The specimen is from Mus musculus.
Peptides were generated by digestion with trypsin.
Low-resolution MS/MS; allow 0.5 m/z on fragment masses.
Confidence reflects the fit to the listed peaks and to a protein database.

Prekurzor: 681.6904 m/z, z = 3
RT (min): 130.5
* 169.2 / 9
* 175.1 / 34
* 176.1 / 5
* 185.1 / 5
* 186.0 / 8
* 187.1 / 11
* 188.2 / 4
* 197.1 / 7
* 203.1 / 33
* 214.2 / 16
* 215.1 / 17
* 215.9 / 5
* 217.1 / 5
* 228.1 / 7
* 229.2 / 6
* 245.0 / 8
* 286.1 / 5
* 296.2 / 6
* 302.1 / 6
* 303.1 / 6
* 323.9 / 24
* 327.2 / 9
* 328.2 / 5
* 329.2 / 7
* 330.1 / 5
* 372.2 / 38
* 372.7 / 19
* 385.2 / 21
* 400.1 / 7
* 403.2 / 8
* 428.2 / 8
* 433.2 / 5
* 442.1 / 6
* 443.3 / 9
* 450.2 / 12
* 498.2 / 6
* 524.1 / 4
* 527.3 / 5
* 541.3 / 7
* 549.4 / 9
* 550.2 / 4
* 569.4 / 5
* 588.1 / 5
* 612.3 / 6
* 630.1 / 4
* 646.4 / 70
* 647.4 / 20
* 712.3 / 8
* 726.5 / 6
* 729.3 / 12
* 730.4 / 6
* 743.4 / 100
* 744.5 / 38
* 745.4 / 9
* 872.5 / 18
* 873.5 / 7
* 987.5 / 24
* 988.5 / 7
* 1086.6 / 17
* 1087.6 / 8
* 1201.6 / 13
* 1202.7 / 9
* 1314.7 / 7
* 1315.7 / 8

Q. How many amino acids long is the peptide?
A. The peptide has 18 residues.

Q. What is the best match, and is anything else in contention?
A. AMVTINVLDVDEPPVFQR
Estimated confidence: 99%
Lower-ranked matches: none close

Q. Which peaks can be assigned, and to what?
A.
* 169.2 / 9 [?]
* 175.1 / 34 [y1]
* 176.1 / 5 [?]
* 185.1 / 5 [b2-18]
* 186.0 / 8 [b2-17]
* 187.1 / 11 [?]
* 188.2 / 4 [?]
* 197.1 / 7 [?]
* 203.1 / 33 [b2]
* 214.2 / 16 [?]
* 215.1 / 17 [?]
* 215.9 / 5 [?]
* 217.1 / 5 [?]
* 228.1 / 7 [?]
* 229.2 / 6 [?]
* 245.0 / 8 [?]
* 286.1 / 5 [?]
* 296.2 / 6 [?]
* 302.1 / 6 [b3]
* 303.1 / 6 [y2]
* 323.9 / 24 [y5^2+]
* 327.2 / 9 [?]
* 328.2 / 5 [?]
* 329.2 / 7 [?]
* 330.1 / 5 [?]
* 372.2 / 38 [y6^2+]
* 372.7 / 19 [?]
* 385.2 / 21 [b4-18]
* 400.1 / 7 [?]
* 403.2 / 8 [b4]
* 428.2 / 8 [?]
* 433.2 / 5 [y3-17]
* 442.1 / 6 [?]
* 443.3 / 9 [?]
* 450.2 / 12 [y3]
* 498.2 / 6 [b5-18]
* 524.1 / 4 [?]
* 527.3 / 5 [?]
* 541.3 / 7 [?]
* 549.4 / 9 [y4]
* 550.2 / 4 [y4 13C]
* 569.4 / 5 [?]
* 588.1 / 5 [?]
* 612.3 / 6 [b6-18]
* 630.1 / 4 [?]
* 646.4 / 70 [y5]
* 647.4 / 20 [y5 13C]
* 712.3 / 8 [b7-17]
* 726.5 / 6 [?]
* 729.3 / 12 [b7]
* 730.4 / 6 [b7 13C]
* 743.4 / 100 [y6]
* 744.5 / 38 [y6 13C]
* 745.4 / 9 [?]
* 872.5 / 18 [y7]
* 873.5 / 7 [y7 13C]
* 987.5 / 24 [y8]
* 988.5 / 7 [y8 13C]
* 1086.6 / 17 [y9]
* 1087.6 / 8 [y9 13C]
* 1201.6 / 13 [y10]
* 1202.7 / 9 [y10 13C]
* 1314.7 / 7 [y11]
* 1315.7 / 8 [?]